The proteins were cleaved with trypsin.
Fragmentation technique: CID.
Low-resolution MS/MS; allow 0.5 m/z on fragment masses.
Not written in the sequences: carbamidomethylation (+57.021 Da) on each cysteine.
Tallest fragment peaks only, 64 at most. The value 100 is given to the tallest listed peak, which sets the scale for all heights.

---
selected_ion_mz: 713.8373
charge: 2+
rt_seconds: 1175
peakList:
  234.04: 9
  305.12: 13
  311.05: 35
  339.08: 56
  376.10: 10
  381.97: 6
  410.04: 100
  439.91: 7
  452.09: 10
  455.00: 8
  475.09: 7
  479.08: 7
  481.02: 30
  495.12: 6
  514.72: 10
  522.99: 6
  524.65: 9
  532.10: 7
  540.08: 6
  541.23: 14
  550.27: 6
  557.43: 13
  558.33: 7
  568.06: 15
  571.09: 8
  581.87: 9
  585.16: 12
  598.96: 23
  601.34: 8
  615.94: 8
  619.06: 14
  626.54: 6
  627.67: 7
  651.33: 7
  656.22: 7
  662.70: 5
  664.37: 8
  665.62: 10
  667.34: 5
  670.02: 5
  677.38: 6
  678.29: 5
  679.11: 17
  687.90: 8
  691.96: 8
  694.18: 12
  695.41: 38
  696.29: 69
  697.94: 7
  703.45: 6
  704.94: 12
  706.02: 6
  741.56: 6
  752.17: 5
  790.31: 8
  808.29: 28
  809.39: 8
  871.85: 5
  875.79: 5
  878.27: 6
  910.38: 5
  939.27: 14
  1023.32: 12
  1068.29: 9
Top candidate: DDKEMPAVHEQK (confidence 0.99)
Modified residues: none | Elemental formula: C59H95N17O22S | Monoisotopic mass: 1425.6558 Da | Precursor mass error: +3.0 ppm | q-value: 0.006
Annotation: 541.23 -> y4; 598.96 -> y10 2+; 619.06 -> b5; 656.22 -> y11 2+; 694.18 -> y6-NH3; 704.94 -> parent-H2O 2+; 790.31 -> y7-H2O; 808.29 -> y7; 809.39 -> y7 isotope; 939.27 -> y8; 1023.32 -> b9; 1068.29 -> y9